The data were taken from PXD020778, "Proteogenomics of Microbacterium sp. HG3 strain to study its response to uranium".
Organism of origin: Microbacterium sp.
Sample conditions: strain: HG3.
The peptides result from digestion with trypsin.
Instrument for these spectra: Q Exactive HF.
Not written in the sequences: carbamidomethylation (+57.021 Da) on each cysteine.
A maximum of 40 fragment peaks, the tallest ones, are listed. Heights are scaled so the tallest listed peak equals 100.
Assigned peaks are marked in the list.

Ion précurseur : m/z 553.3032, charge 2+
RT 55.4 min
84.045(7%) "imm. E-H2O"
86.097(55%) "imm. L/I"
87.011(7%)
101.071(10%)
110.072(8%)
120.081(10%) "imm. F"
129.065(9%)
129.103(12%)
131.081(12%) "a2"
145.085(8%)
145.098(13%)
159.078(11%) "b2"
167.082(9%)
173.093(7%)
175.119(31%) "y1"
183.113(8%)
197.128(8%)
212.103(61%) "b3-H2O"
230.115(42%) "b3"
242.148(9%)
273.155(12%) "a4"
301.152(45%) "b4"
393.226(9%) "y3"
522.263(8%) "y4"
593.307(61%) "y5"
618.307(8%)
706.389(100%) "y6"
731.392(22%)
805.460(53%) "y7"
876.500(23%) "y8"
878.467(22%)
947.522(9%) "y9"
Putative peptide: ASAAVIAEFAR
Posterior probability: 0.99
Mods: none | Molecular formula: C49H80N14O15 | Theoretical neutral mass: 1104.5928 Da | Order not shown by the fragments: A1-S2, F9-A10